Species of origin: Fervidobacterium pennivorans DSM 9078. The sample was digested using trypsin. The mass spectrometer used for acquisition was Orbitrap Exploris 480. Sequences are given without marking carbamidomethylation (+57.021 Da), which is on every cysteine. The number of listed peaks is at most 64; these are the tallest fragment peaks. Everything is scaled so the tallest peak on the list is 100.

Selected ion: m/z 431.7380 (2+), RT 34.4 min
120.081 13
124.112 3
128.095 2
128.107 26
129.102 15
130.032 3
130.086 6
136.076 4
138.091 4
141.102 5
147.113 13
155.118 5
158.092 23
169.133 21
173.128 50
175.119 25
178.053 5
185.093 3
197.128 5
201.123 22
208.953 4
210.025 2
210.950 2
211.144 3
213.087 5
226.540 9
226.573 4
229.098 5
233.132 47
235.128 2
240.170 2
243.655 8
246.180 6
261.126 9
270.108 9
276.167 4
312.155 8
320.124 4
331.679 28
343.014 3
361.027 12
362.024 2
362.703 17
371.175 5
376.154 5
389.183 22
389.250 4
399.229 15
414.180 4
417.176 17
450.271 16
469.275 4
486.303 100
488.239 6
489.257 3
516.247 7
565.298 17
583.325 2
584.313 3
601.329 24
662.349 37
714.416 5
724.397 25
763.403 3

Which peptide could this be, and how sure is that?
VTPDGFVK
Assignment confidence: 99%

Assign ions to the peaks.
- 147.113: y1 +K
- 246.180: y2 +V
- 450.271: y4 +GF
- 565.298: y5 +D
- 662.349: y6 +P
- 331.679: y6^2
- 763.403: y7 +T
- 201.123: b2 +VT
- 129.102: y1-18
- 130.086: y1-17
- 173.128: a2
- 270.108: int(PDG)
- 320.124: int(DGF)
- 417.176: int(PDGF)
- 516.247: int(PDGFV)
- 120.081: imm(F)
Likely interfering peptide: M[+15.9949]IDPLTR (2+), giving y1 175.119, b2 261.126, y2 276.167, b3 376.154, y3 389.250, y4 486.303, y5 601.329, y6 714.416